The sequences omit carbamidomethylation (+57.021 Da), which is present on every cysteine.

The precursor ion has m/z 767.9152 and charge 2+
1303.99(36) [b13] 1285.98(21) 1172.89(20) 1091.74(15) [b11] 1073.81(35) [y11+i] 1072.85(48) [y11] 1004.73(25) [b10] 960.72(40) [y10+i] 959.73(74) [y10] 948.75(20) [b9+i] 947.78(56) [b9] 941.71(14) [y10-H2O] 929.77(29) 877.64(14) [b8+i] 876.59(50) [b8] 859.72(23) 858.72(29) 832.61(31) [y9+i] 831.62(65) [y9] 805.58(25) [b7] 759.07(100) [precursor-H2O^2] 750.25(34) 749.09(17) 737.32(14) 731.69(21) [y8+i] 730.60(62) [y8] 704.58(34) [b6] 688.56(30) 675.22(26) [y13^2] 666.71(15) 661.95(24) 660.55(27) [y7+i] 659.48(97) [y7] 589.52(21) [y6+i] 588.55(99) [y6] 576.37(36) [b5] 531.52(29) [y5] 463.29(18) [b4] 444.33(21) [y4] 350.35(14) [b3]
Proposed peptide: GEYILQTAAGSVLGR - 0.99
Mods: none | Molecular formula: C67H111N19O22 | Calculated monoisotopic mass: 1533.8151 Da | Mass error: +0.5 ppm | Cleavages seen: 11 of 14 | Neutral mass: 1533.816 Da

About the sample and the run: The sample derives from Selaginella moellendorffii. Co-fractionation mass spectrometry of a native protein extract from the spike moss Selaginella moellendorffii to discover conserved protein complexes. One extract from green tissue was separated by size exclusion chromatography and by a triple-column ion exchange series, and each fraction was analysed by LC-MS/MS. Sample conditions: run type: fraction series; material: green tissue; extract: native protein extract, size exclusion chromatography; fraction: SEC fraction 33. Protease for the digest: trypsin. Instrument used: Orbitrap Fusion Lumos. Expect fragment mass errors of up to 0.5 m/z.